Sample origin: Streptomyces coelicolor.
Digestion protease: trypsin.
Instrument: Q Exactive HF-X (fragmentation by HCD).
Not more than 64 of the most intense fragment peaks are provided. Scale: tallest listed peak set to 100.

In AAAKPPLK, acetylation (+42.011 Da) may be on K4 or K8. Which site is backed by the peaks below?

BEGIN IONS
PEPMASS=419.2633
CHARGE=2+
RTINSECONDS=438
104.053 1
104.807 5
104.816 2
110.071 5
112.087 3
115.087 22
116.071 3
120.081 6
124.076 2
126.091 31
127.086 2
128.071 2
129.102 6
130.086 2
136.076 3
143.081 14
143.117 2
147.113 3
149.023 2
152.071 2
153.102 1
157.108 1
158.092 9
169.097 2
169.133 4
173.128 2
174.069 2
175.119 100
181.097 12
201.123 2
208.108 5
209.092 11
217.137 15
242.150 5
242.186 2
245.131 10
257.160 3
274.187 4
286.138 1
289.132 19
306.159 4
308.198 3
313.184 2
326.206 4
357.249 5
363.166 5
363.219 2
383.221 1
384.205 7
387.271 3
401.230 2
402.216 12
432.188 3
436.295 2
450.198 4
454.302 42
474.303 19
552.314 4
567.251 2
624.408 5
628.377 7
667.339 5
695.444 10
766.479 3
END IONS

Localization to K4 is in line with y1 at 147.113, y3 at 357.249 and y4 at 454.302; localization to K8 is not. Modification site K4, peptide AAAK[Acetyl]PPLK.

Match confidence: 99%
Matched peaks:
115.087 a2
126.091 K(ac)-NH3 immonium
129.102 y1-H2O
130.086 y1-NH3
143.081 b2
143.117 K(ac) immonium
147.113 y1
242.186 y2-H2O
308.198 int(PPL)
313.184 int(AAK[Acetyl])
357.249 y3
436.295 y4-H2O
454.302 y4
624.408 y5
695.444 y6
766.479 y7